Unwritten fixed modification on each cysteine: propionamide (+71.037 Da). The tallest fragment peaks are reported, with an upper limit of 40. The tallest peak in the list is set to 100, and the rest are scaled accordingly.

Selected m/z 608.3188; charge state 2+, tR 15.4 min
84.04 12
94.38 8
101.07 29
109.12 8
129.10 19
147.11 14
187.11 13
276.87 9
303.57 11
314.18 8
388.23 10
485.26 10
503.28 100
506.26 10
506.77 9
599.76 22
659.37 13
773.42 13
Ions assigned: 147.11 = y1 +K | 503.28 = y5 | 659.37 = y7 +GV | 773.42 = y8 +N | 187.11 = b2 +VS | 129.10 = y1-H2O | 506.26 = y10-H2O++ | 84.04 = imm Q-NH3 | 101.07 = imm Q
Leading candidate: VSQQNGVPGTTK
Probability: 0.90
PTMs: none | Theoretical neutral mass: 1214.6255 Da | Share of listed intensity explained: 70% | Bond coverage: 5 of 11 | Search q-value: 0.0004 | Order not fixed by the main ion series: V1-S2, G6-V7, P8-T11

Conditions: Derived from Bos taurus. Experimental condition: strain: German Holstein; material: kidney cortex and medulla; medium: total mixed ration, 15% crude protein. Digested with trypsin. The mass spectrometer was Q Exactive HF.